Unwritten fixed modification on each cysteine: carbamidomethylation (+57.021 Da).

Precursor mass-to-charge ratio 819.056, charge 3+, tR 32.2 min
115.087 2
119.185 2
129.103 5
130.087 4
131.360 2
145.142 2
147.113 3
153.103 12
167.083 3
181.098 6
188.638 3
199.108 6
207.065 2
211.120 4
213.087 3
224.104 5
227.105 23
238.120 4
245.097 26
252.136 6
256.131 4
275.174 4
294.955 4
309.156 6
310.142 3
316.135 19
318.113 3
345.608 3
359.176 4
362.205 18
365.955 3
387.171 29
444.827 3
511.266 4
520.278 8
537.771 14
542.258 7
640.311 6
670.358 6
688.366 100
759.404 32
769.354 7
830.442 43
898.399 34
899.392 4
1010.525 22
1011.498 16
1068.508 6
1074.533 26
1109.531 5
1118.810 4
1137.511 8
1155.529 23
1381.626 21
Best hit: ARGPEEEEIGSPEPM[+15.9949]AAPASASQK
Match confidence: 99%
Modified residues: oxidation on M15; Molecular formula: C101H163N29O40S; Calculated monoisotopic mass: 2454.1333 Da; Matched intensity: 79%; Bonds covered: 14 of 23; Protein: Kinesin-like protein KIF22 (KIF22, Q14807); Organism: Homo sapiens
Fragment annotation:
ion	m/z
y1-H2O	129.103
y1-NH3	130.087
y1	147.113
int(PE-CO)	199.108
b2-NH3	211.120
int(PE)	227.105
int(PAS-H2O)	238.120
int(PM[+15.9949])	245.097
int(PAS)	256.131
y2	275.174
int(PM[+15.9949]A)	316.135
y3	362.205
int(PM[+15.9949]AA)	387.171
b5	511.266
y5	520.278
y11++	537.771
int(PASASQ)	542.258
b6	640.311
y7-H2O	670.358
y7	688.366
y8	759.404
b7	769.354
y9	830.442
b8	898.399
b10	1068.508
y11	1074.533
b11-H2O	1137.511
b11	1155.529
b13	1381.626

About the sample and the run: Sample: Homo sapiens. Digestion: trypsin. The fragmentation method was HCD.